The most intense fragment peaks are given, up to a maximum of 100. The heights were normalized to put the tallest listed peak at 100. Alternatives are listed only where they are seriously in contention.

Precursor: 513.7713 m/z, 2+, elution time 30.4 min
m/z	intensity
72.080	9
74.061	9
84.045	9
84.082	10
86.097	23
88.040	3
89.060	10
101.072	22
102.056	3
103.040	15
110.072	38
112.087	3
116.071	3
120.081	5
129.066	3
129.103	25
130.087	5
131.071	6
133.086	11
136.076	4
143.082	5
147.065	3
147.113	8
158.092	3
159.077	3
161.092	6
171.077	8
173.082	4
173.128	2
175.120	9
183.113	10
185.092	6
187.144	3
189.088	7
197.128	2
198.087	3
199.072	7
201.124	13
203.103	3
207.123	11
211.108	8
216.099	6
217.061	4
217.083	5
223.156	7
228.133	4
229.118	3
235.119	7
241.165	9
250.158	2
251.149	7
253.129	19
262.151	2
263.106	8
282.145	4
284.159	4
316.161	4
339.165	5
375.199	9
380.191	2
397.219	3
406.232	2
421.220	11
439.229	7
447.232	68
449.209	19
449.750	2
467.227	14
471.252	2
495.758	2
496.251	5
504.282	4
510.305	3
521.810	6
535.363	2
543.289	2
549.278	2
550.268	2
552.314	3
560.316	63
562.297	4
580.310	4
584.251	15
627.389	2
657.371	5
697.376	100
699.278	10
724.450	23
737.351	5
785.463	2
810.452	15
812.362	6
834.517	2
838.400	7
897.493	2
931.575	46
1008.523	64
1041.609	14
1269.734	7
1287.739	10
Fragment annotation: y1 175.120, y2 262.151, y4 447.232, y5 560.316, y6 697.376, y8 897.493, b2 217.083, b4 467.227, b5 580.310, y1-NH3 158.092, y5-NH3 543.289, y7-NH3²⁺ 397.219, b2-H2O 199.072, b5-H2O 562.297, a1 102.056, a2 189.088, a4 439.229, a5 552.314, immonium E-H2O 84.045, immonium L/I 86.097, immonium Q 101.072, immonium H 110.072, immonium R-NH3 112.087
Best match: ESLHIGQSR [confident, 99%]
Cleavages seen: 7 of 8 | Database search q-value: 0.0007 | Organism: Homo sapiens

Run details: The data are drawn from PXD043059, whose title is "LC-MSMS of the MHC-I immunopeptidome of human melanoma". Organism(s): Homo sapiens. Experimental condition: extract: MHC class I immunoprecipitated peptides. No digest: the peptides were measured without adding a protease. What were the spectra measured on? orbitrap.